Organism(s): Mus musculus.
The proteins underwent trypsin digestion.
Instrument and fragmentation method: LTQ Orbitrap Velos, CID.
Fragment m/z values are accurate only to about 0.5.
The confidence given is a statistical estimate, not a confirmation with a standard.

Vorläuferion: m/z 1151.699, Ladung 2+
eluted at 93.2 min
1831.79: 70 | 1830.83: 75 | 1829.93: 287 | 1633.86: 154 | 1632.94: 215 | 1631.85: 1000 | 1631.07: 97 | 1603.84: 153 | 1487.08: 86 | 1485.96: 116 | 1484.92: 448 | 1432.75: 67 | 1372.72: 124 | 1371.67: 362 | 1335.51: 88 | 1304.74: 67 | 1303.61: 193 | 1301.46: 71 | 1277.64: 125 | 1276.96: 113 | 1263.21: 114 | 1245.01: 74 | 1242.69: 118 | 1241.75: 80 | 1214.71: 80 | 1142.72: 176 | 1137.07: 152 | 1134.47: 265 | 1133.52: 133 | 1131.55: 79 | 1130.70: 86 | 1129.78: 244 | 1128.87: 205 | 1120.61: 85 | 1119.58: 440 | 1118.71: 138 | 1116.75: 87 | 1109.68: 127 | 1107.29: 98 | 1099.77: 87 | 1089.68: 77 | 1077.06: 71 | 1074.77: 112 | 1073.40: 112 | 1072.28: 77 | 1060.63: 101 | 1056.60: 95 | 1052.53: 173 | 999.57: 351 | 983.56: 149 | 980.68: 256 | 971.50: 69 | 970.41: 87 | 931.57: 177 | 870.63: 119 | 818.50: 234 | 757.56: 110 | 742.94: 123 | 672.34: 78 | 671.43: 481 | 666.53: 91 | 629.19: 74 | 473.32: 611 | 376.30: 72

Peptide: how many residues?
Residues: 14.

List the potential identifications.
[+229.1629]-IGK[+229.1629]LEGWELFPTPK[+229.1629] (0.99)

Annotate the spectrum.
376.30,y1
473.32,y2
671.43,y4
672.34,y4 iso1
742.94,b9++
757.56,b3
818.50,y5
870.63,b4
931.57,y6
980.68,y13++
999.57,b5
1056.60,b6
1060.63,y7
1142.72,precursor-H2O++
1214.71,a7
1242.69,b7
1303.61,y9
1304.74,y9 iso1
1371.67,b8
1372.72,b8 iso1
1432.75,y10
1484.92,b9
1485.96,b9 iso1
1631.85,b10
1632.94,b10 iso1
1829.93,b12
1830.83,b12 iso1

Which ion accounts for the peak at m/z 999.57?
The peak at m/z 999.57 is b5: the first 5 residues (IGKLE), charge 1+.

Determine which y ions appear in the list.
y1, y2, y4, y5, y6, y7, y9, y10 and y13.

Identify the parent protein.
NADH dehydrogenase [ubiquinone] 1 alpha subcomplex subunit 11 (Ndufa11, Q9D8B4), residues 127 to 140.

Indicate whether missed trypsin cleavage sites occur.
The peptide has 1, after K3.